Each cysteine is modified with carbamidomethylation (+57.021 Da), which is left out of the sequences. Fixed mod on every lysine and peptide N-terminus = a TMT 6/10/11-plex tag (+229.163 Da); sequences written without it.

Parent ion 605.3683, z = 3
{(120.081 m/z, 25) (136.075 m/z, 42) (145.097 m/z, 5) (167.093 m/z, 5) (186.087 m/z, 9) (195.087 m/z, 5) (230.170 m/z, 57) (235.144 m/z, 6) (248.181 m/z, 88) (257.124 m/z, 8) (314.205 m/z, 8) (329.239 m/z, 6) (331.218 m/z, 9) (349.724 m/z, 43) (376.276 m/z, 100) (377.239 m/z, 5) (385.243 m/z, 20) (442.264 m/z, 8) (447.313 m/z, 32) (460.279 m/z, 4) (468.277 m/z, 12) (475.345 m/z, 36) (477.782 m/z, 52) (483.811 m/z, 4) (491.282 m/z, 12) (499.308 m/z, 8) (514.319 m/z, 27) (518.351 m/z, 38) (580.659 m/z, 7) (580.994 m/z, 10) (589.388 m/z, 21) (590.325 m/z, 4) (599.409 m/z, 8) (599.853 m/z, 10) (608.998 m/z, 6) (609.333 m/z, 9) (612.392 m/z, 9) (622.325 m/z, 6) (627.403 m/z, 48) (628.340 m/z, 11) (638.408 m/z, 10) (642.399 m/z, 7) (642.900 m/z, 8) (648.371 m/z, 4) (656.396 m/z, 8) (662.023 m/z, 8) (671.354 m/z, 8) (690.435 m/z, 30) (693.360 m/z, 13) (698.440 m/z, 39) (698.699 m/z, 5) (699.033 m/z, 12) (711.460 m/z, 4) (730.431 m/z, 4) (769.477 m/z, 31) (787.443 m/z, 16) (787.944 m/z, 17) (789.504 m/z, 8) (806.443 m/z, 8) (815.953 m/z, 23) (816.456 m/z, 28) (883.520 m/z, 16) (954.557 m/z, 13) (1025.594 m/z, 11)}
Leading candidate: GLNLAANAAVTAAAK, 99%
Formula: C74[13C]8H142N20[15N]2O23; Precursor mass error: +0.2 ppm; Matched intensity: 42%; Cleavages seen: 12 of 14; Neutral mass: 1813.083 Da; Order not shown by the fragments: G1-N3
Assigned peaks: 230.170 is whole tag, 257.124 is internal AAN, 376.276 is y1, 447.313 is y2, 514.319 is b3, 518.351 is y3, 589.388 is y4, 599.409 is a4, 627.403 is b4, 690.435 is y5, 698.440 is b5, 769.477 is b6, 789.504 is y6, 883.520 is b7, 954.557 is b8, 1025.594 is b9

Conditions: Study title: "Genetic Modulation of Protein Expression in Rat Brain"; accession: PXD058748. The sample was taken from Rattus norvegicus. Conditions of this sample: material: whole brain. Proteins were digested with trypsin. Instrument and fragmentation method: Orbitrap Fusion, HCD.